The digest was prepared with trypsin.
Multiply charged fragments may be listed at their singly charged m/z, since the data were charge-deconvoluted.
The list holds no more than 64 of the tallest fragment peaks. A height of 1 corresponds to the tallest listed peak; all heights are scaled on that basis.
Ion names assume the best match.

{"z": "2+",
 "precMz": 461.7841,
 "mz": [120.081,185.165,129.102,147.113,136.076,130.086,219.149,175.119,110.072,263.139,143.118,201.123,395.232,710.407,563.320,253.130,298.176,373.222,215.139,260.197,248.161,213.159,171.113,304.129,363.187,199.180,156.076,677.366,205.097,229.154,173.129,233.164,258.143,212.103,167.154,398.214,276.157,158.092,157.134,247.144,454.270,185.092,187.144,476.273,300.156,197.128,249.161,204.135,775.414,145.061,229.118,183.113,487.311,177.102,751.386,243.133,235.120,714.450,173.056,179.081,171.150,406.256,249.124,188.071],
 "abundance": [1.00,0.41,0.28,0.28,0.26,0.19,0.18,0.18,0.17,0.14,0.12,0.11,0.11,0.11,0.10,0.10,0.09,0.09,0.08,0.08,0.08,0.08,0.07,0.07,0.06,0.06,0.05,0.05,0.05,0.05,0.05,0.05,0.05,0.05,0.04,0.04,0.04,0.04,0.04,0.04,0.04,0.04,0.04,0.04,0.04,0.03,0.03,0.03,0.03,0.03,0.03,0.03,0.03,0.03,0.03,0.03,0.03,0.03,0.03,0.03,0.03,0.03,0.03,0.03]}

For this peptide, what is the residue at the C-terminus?
Lysine [K].

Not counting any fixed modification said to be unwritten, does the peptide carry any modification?
Negative.

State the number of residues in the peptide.
The peptide is 8 residues long.

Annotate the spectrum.
y1 147.113 | y2 248.161 | y3 395.232 | y6 710.407 | b2 213.159 | y1-H2O 129.102 | y1-NH3 130.086 | a2 185.165 | F immonium 120.081

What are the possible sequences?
{"LVTTIFTK": "highly likely, 90%"}